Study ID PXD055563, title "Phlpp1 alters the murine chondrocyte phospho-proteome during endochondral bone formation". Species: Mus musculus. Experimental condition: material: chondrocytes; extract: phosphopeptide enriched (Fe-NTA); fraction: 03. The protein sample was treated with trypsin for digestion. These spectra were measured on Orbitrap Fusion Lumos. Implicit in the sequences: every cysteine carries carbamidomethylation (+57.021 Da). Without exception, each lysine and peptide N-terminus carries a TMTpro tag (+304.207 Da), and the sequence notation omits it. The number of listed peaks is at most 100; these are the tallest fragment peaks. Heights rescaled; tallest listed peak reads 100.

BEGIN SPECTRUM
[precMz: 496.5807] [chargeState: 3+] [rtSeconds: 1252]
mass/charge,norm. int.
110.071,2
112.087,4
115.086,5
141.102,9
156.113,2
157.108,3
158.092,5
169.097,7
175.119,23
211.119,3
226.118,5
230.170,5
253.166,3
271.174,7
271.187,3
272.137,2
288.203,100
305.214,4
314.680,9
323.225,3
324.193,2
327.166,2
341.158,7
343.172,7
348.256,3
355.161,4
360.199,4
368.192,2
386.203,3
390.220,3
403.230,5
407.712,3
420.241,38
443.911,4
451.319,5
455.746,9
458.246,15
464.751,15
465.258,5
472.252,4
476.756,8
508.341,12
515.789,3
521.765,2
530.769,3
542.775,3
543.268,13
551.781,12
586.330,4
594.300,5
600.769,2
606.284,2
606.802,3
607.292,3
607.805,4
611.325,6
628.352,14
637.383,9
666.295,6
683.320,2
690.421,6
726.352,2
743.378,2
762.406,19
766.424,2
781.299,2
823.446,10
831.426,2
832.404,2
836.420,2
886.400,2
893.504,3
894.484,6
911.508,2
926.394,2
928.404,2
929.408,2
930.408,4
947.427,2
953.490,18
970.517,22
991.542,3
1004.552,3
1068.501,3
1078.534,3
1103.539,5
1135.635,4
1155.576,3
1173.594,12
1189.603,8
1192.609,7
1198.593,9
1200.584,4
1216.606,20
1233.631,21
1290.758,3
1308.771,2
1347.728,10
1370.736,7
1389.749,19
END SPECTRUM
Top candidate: DARDS(+79.97)RDIR
Probability: 99%
Formula: C50[13C]7H100N19[15N]2O23P
Theoretical neutral mass: 1486.7214 Da
Precursor error: -0.8 ppm
Matched intensity: 40%
Source protein: Nuclear receptor coactivator 5 (Ncoa5, Q91W39)
Taxon: Mus musculus
Measured neutral mass: 1486.720 Da
Residues whose order the peaks leave open: A2-R3
Fragment matches: y1 175.119; y2 288.203; y3 403.230; y8 1068.501; b1 420.241; b3++ 324.193; b4 762.406; b5 929.408; b7++ 600.769; y1-H2O 157.108; y1-NH3 158.092; y2-NH3 271.174; y3-NH3 386.203; y5-H3PO4 628.352; y5-H3PO4++ 314.680; y6-H3PO4 743.378; y8-H3PO4 970.517; b5-H3PO4 831.426; b7-H3PO4++ 551.781; internal ARD 343.172; R-NH3 immonium 112.087; cleaved tag 305.214